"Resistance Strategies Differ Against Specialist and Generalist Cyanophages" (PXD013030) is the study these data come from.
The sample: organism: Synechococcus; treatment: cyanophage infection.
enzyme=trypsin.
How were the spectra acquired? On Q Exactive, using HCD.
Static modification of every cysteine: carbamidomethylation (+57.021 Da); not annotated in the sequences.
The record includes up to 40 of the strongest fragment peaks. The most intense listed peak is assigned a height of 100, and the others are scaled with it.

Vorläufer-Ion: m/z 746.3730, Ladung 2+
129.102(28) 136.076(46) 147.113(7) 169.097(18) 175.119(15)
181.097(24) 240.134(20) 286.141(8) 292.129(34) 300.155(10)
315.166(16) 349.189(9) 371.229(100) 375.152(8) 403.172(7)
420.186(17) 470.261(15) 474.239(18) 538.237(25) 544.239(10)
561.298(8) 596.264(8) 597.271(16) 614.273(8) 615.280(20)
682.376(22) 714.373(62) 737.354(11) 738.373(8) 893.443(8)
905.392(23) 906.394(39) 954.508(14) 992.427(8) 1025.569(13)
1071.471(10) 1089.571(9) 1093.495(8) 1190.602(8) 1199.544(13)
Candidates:
1. KCNPVLLEPM[Oxidation]M[Oxidation]K (90%)
Calculated mass: 1490.7295 Da
Precursor mass error: +1.3 ppm
Backbone bonds with an ion: 4 of 11
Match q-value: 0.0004
Order not fixed by the main ion series: K1-N3, P4-V5, L6-E8, P9-M11
Fragment assignments: 129.10 y1-H2O; 147.11 y1; 403.17 b3; 474.24 y4-CH4SO; 538.24 y4; 714.37 parent-CH4SO++; 893.44 y7; 954.51 b8; 1025.57 y9-CH4SO; 1089.57 y9